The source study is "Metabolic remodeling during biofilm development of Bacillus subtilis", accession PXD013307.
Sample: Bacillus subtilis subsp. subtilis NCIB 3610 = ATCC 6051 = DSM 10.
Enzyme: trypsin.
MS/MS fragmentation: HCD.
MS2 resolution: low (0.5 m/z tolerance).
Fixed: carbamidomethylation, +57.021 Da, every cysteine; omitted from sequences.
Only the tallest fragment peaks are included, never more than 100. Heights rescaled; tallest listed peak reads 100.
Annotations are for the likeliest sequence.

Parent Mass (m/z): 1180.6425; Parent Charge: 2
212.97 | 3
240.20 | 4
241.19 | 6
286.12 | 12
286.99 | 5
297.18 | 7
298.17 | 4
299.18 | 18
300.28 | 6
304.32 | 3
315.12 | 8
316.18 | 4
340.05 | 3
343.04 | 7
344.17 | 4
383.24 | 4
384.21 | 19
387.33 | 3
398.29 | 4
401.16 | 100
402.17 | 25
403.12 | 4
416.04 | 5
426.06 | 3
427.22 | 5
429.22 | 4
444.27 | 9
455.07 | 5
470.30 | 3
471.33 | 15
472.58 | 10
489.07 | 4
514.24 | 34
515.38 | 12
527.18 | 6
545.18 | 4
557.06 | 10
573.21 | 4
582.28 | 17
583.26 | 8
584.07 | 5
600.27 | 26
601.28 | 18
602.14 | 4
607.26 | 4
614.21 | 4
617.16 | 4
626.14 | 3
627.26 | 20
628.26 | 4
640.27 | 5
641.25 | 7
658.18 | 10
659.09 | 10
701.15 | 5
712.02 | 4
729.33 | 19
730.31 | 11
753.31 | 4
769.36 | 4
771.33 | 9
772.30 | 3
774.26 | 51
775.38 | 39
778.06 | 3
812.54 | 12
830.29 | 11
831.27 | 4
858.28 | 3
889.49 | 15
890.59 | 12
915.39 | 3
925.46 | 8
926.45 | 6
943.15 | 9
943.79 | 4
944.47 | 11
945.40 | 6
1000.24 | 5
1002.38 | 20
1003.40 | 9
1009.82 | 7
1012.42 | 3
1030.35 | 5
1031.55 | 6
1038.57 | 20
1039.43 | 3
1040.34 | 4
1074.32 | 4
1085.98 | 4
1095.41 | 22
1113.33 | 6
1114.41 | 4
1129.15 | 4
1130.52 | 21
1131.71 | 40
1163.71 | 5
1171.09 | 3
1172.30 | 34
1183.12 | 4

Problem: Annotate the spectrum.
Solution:
y3	401.16
y6	774.26
b11	1131.71
y4	514.24
b6	600.27
y3 M+1	402.17
y9	1130.52
y8	1002.38
y5	627.26
y3-17	384.21
b7	729.33
b6-18	582.28
y7	889.49
b5	471.33
b3	286.12
b8-18	812.54
y4 M+1	515.38
b8	830.29
b7 M+1	730.31
y8 M+1	1003.40
b9-18	925.46
a4	315.12
b4	343.04
b10	1030.35
y5 M+1	628.26
b8 M+1	831.27
y3-18	383.24
b10-18	1012.42

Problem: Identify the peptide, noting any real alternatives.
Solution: TAIGKEETLSTVQLDFLLPER (prob. 0.99)

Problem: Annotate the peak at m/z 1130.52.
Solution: It is y9 at m/z 1130.52: the last 9 residues (QLDFLLPER), charge 1+.

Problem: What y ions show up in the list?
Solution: y3, y4, y5, y6, y7, y8 and y9.

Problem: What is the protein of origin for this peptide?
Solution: Threonine--tRNA ligase 1 (thrS, P18255), residues 480 to 500.

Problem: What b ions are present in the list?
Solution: b3, b4, b5, b6, b7, b8, b10 and b11.